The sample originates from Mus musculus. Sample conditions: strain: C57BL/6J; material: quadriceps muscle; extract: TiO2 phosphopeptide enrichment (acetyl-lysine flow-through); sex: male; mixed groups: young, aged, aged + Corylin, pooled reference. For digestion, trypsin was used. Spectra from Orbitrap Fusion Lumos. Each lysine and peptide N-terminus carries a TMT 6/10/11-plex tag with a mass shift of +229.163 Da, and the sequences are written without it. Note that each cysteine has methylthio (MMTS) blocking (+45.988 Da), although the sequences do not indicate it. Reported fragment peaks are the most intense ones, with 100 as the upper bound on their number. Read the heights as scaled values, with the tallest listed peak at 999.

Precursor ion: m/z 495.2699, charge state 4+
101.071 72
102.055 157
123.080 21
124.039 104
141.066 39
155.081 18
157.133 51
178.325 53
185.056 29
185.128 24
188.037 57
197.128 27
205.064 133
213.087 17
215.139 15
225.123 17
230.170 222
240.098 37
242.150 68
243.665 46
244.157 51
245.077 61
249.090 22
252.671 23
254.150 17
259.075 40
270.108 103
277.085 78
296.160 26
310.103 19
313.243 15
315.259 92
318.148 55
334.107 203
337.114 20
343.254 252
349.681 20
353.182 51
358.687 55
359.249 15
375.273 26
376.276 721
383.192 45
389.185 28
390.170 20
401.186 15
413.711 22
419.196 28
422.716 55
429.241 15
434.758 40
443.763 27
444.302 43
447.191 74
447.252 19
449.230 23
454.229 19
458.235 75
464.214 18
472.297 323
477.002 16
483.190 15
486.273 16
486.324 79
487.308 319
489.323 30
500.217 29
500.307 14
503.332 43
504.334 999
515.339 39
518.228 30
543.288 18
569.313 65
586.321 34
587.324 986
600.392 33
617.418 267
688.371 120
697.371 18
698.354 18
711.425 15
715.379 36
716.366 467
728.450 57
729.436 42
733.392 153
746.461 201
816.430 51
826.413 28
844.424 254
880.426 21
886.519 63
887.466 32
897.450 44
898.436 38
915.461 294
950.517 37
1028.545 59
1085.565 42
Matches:
  IEDEQALGM(ox)Q(deam)LQK - firm
Share of listed intensity explained: 81%
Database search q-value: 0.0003
Neutral mass: 1977.050 Da
Residues the ladder does not order: none
Interpreted peaks: 101.071 -> Imm-Q, 102.055 -> Imm-E, 157.133 -> AL-CO internal, 185.128 -> AL internal, 205.064 -> GM(ox) internal, 230.170 -> intact tag, 242.150 -> LQ internal, 244.157 -> y(2)-NH3++, 245.077 -> ED internal, 249.090 -> M(ox)Q(deam)-CO internal, 252.671 -> y(2)++, 277.085 -> M(ox)Q(deam) internal, 315.259 -> a(1), 318.148 -> LGM(ox) internal, 334.107 -> GM(ox)Q(deam) internal, 343.254 -> b(1), 359.249 -> y(1)-NH3, 376.276 -> y(1), 389.185 -> ALGM(ox) internal, 390.170 -> M(ox)Q(deam)L internal, 444.302 -> a(2), 447.191 -> LGM(ox)Q(deam) internal, 447.252 -> y(5)++, 472.297 -> b(2), 486.324 -> y(2)-H2O, 487.308 -> y(2)-NH3, 504.334 -> y(2), 518.228 -> M(ox)Q(deam)LQ internal, 569.313 -> b(3)-H2O, 587.324 -> b(3), 600.392 -> y(3)-NH3, 617.418 -> y(3), 688.371 -> a(4), 698.354 -> b(4)-H2O, 716.366 -> b(4), 728.450 -> y(4)-H2O, 729.436 -> y(4)-NH3, 746.461 -> y(4), 816.430 -> a(5), 826.413 -> b(5)-H2O, 844.424 -> b(5), 886.519 -> y(6)-CH4SO, 887.466 -> a(6), 897.450 -> b(6)-H2O, 898.436 -> b(6)-NH3, 915.461 -> b(6), 950.517 -> y(6), 1028.545 -> b(7), 1085.565 -> b(8)